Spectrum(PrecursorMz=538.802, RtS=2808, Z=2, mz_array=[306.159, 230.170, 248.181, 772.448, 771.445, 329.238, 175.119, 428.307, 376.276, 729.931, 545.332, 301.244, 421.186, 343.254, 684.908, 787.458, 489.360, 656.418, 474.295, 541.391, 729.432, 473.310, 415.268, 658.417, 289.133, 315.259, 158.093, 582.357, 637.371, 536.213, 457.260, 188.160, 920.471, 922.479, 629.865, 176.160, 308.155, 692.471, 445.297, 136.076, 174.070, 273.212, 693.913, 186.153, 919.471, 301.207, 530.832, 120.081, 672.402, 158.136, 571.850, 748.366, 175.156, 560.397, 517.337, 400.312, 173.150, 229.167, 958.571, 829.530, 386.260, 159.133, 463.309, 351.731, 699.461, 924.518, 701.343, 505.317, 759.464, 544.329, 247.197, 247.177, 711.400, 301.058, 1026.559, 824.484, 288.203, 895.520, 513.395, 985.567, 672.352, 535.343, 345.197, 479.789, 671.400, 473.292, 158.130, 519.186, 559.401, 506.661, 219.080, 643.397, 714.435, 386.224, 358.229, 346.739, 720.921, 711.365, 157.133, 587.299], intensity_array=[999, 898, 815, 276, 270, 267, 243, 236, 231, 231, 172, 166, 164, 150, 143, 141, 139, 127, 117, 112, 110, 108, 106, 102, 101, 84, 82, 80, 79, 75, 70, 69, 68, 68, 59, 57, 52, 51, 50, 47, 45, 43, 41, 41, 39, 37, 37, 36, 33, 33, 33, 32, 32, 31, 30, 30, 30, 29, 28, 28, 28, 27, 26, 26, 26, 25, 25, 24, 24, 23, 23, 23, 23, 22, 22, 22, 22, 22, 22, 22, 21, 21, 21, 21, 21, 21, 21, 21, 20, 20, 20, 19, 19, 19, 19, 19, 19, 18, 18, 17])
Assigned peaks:
175.119  y1 +R
306.159  y2 +M
421.186  y3 +D
536.213  y4 +D
748.366  y6 +VL
329.238  b1 +[TMT6plex]-V
428.307  b2 +V
541.391  b3 +L
656.418  b4 +D
771.445  b5 +D
158.093  y1-NH3
289.133  y2-NH3
519.186  y4-NH3
301.244  a1
400.312  a2
513.395  a3
230.170  tag ion
Proposed sequence: [TMT6plex]-VVLDDMR
Conf.: confident
Also possible: none
Modified residues: a TMT 6/10/11-plex tag on the N-terminus | Theoretical neutral mass: 1075.5899 Da | Measured neutral mass: 1075.589 Da

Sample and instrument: Sample organism: Drosophila melanogaster. Experimental condition: run type: fraction series; strain: w1118; material: thorax (skeletal muscle), male; mixed conditions: age 1 week and 8 weeks; fraction: 15. Protein digestion was performed with trypsin. Fragmentation by HCD; spectra measured on Orbitrap Fusion.